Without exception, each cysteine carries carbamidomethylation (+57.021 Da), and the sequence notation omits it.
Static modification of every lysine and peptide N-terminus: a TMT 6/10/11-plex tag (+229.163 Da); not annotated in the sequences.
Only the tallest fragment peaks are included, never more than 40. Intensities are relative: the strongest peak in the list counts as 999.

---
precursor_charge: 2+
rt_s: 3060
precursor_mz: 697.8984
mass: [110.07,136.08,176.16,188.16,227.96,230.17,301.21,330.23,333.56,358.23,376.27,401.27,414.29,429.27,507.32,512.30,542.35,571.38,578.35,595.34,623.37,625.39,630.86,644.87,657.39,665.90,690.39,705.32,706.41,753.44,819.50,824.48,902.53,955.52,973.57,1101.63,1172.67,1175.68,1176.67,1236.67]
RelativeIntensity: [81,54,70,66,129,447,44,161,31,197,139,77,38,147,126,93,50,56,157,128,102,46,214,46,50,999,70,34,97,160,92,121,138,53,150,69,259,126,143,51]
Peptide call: QAM(ox)LQAMK - firm, 99%
Formula: C54[13C]8H109N13[15N]2O16S2
Precursor error: -0.3 ppm
Intensity explained: 64%
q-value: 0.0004
Explained peaks: 230.17 = whole tag; 330.23 = a1; 358.23 = b1; 376.27 = y1; 401.27 = a2; 429.27 = b2; 507.32 = y2; 512.30 = b3-CH4SO; 578.35 = y3; 625.39 = b4-CH4SO; 665.90 = precursor-CH4SO²⁺; 706.41 = y4; 753.44 = b5-CH4SO; 819.50 = y5; 824.48 = b6-CH4SO; 902.53 = y6-CH4SO; 955.52 = b7-CH4SO; 973.57 = y7-CH4SO

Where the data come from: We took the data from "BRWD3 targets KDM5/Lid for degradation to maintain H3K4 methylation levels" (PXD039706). The material is from Drosophila melanogaster. Recorded for this sample: material: embryos; time: 18-24 h after egg laying; extract: anti-HA immunoprecipitation; mixed conditions: BRWD3-HA IP and Oregon-R control IP, 3 replicates each. Proteins were digested with trypsin. Fragment spectra were generated by HCD and measured on Orbitrap Fusion.